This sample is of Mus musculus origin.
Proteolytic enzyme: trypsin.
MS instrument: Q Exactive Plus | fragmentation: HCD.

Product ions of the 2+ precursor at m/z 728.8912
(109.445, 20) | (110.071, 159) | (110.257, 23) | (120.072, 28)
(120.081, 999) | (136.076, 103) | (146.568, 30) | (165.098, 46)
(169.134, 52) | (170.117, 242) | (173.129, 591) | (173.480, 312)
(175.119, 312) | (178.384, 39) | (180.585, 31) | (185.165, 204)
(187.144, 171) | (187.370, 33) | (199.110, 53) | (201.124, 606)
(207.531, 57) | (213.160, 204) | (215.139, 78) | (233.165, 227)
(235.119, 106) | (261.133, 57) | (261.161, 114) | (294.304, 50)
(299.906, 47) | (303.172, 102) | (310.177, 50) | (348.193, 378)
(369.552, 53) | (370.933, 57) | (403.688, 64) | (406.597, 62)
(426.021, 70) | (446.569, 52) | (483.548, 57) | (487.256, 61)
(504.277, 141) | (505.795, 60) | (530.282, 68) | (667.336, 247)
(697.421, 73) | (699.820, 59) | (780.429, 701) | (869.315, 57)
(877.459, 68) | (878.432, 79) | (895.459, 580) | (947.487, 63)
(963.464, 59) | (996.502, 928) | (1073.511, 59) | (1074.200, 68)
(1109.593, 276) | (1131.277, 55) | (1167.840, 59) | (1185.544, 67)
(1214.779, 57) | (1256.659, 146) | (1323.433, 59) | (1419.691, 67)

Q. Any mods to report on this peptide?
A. Yes, this peptide carries hydroxyisobutyrylation on K9.

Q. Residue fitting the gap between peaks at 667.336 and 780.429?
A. With a residue mass of 113.084, leucine or isoleucine (L/I) matches the gap of 113.093.

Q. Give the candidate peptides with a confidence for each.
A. SLFLTDLYK[hydroxyisobutyryl]DR
P(correct): 90%

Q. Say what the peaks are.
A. 175.119 -> y1; 504.277 -> y3; 667.336 -> y4; 780.429 -> y5; 895.459 -> y6; 996.502 -> y7; 1109.593 -> y8; 1256.659 -> y9; 201.124 -> b2; 348.193 -> b3; 487.256 -> y3-NH3; 878.432 -> y6-NH3; 173.129 -> a2; 187.144 -> int LT-CO; 215.139 -> int LT; 233.165 -> int LF-CO; 261.161 -> int LF; 120.081 -> F immonium; 136.076 -> Y immonium

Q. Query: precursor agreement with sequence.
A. The expected m/z is 728.8877, making the error +4.7 ppm.